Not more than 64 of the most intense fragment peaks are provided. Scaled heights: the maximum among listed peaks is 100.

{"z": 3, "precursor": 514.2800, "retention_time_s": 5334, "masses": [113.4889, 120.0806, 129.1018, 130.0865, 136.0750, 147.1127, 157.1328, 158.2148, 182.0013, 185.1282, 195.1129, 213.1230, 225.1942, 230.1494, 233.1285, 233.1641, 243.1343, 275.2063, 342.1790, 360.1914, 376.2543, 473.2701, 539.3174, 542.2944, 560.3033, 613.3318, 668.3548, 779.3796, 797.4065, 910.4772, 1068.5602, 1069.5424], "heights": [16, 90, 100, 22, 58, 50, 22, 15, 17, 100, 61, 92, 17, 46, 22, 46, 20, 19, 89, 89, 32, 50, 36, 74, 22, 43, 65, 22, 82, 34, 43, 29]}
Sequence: [Delta:H(2)C(2)]-VSFLSALEEYTKK
P(correct): 90%
Theoretical neutral mass: 1539.8185 Da
Intensity explained: 88%
Backbone bonds with an ion: 11 of 12
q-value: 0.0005
Protein's organism: Homo sapiens
Measured neutral mass: 1539.818 Da
Order taken from the database: V1-S2
What each peak is: {"120.0806": "immonium F", "129.1018": "y1-H2O+", "130.0865": "y1-NH3+", "136.0750": "immonium Y", "147.1127": "y1+", "185.1282": "a2+", "195.1129": "b2-H2O+", "213.1230": "b2+", "230.1494": "int. TK", "243.1343": "int. LE", "275.2063": "y2+", "342.1790": "b3-H2O+", "360.1914": "b3+", "376.2543": "y3+", "473.2701": "b4+", "539.3174": "y4+", "542.2944": "b5-H2O+", "560.3033": "b5+", "613.3318": "b6-H2O+", "668.3548": "y5+", "779.3796": "y6-H2O+", "797.4065": "y6+", "910.4772": "y7+", "1068.5602": "y9+"}

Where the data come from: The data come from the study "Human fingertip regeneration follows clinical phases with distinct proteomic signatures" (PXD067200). The sample under study is from Homo sapiens. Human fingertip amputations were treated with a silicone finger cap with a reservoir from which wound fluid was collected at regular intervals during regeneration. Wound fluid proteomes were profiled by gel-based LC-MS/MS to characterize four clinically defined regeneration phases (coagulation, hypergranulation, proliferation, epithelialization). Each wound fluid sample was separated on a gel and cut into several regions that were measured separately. Sample conditions: material: wound fluid; clinical group: fingertip amputation wound; treatment: silicone finger cap. For digestion, trypsin was used. The experiment used Q Exactive HF as its mass spectrometer.